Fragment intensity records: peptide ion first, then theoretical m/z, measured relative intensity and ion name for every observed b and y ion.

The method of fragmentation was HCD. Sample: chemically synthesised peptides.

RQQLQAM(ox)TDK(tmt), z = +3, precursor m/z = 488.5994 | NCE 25
207.116	2	b3^2
263.658	13	b4^2
285.167	5	b2
296.679	5	y3^2
327.688	31	b5^2
363.206	35	b6^2
370.197	13	y4^2
376.276	43	y1
405.715	13	y5^2
413.226	28	b3
436.724	11	b7^2
469.744	3	y6^2
487.248	5	b8^2
491.303	56	y2
526.310	39	b4
592.350	100	y3
654.368	63	b5
725.405	56	b6
739.386	19	y4
810.423	18	y5
872.441	8	b7

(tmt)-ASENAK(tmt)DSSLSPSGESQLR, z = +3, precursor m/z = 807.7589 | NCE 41
175.119	100	y1
288.203	17	y2
301.207	58	b1
388.239	33	b2
416.262	8	y3
503.294	49	y4
517.282	42	b3
530.314	8	b6^2
587.827	36	b7^2
631.325	66	b4
632.336	22	y5
674.859	18	b9^2
689.358	12	y6
702.362	27	b5
731.401	7	b10^2
774.917	7	b11^2
776.390	10	y7
873.442	31	y8
960.474	17	y9
1003.508	2	b16^2
1017.519	11	y17^2
1073.559	8	y10
1160.591	7	y11
1247.623	27	y12
1261.679	2	b8
1348.711	2	b9
1362.650	5	y13

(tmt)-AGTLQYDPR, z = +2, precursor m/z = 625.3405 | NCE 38
175.119	18	y1
272.172	100	y2
301.207	5	b1
358.229	3	b2
459.276	8	b3
572.361	6	b4
700.419	7	b5
863.482	2	b6
949.474	1	y8
978.509	21	b7

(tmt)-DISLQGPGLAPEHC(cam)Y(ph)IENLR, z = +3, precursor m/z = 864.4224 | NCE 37
175.119	35	y1
288.203	14	y2
345.197	39	b1
402.246	28	y3
458.281	34	b2
531.289	16	y4
545.313	69	b3
592.750	83	y8^2
644.373	14	y5
658.397	74	b4
705.797	60	y10^2
741.316	17	y11^2
772.917	3	b13^2
786.456	100	b5
843.477	94	b6
887.402	22	y6
940.530	3	b7
997.552	63	b8
1047.433	44	y7
1110.636	29	b9
1181.673	18	b10
1184.492	20	y8
1410.587	43	y10
1481.624	9	y11

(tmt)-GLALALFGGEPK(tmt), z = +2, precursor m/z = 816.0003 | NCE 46
287.192	48	b1
376.276	17	y1
400.276	67	b2
471.313	100	b3
473.328	81	y2
584.397	71	b4
602.371	2	y3
655.434	59	b5
659.393	4	y4
716.414	9	y5
768.518	16	b6
863.482	6	y6
915.586	3	b7
972.608	2	b8
976.567	2	y7
1029.629	2	b9
1047.604	2	y8

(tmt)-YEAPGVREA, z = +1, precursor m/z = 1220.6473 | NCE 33
375.199	6	y3
393.234	16	b1
474.267	2	y4
522.276	35	b2
531.289	2	y5
593.313	52	b3
628.341	32	y6
690.366	4	b4
699.378	100	y7
747.387	8	b5
828.421	5	y8
846.456	13	b6
1002.557	12	b7
1131.600	13	b8

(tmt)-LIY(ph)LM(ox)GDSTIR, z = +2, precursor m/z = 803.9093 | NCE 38
175.119	60	y1
288.203	14	y2
343.254	73	b1
389.251	10	y3
456.338	45	b2
476.283	100	y4
591.310	5	y5
648.331	15	y6
699.368	27	b3
812.452	21	b4
908.451	1	y8
959.487	2	b5
1131.536	4	b7
1151.480	1	y9
1264.564	3	y10
1432.700	1	b10

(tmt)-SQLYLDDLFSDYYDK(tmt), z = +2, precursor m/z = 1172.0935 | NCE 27
317.202	11	b1
376.276	100	y1
445.261	18	b2
491.303	14	y2
558.345	29	b3
654.366	11	y3
721.408	29	b4
817.429	47	y4
834.492	19	b5
932.456	7	y5
949.519	41	b6
1019.488	14	y6
1064.546	39	b7
1166.557	14	y7
1177.630	11	b8
1279.641	21	y8
1324.699	8	b9
1394.668	18	y9
1411.731	2	b10
1509.695	7	y10
1526.758	14	b11
1622.779	5	y11
1689.821	1	b12
1852.884	1	b13
1898.926	1	y13
1967.911	4	b14